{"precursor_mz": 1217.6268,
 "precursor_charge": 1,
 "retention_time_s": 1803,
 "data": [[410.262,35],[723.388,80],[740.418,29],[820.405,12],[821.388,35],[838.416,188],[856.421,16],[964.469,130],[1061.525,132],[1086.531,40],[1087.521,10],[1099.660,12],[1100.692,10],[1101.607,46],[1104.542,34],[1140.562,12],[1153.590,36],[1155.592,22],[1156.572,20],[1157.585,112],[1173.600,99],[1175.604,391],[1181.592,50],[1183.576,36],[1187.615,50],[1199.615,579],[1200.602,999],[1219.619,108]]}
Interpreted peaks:
- y8, 964.47
- y9 +P, 1061.53
- b3 +RPR, 410.26
- b6 +PSE, 723.39
- b7 +D, 838.42
- b9 +TF, 1086.53
- b7-H2O, 820.41
- b7-NH3, 821.39
- parent-H2O, 1199.62
- parent-NH3, 1200.60
Suggested sequence: RPRPSEDTFL
Match probability: 0.99
Runners-up: none found
PTMs: none
Molecular formula: C53H84N16O17
Calculated mass: 1216.6200 Da
Precursor error: -0.4 ppm
Explained intensity: 67%
Bonds covered: 6 of 9
From protein: Protein phosphatase 1 regulatory subunit 35 (PPP1R35, Q8TAP8)
Location: 234-243
Species: Homo sapiens
Order not fixed by the main ion series: P4-E6, T8-F9

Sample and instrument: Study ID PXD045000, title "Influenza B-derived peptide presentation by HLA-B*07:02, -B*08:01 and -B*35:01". The sample was prepared from Homo sapiens. Conditions of this sample: strain: C1R.B*07:02; material: B-lymphoblastoid cells; genotype: transfected with HLA-B*07:02; treatment: uninfected; extract: HLA class I peptides immunopurified with W6/32 antibody; fraction: pool 7. Was there a digestion step? No, the peptides were measured without protease treatment. The mass spectrometer was Q Exactive.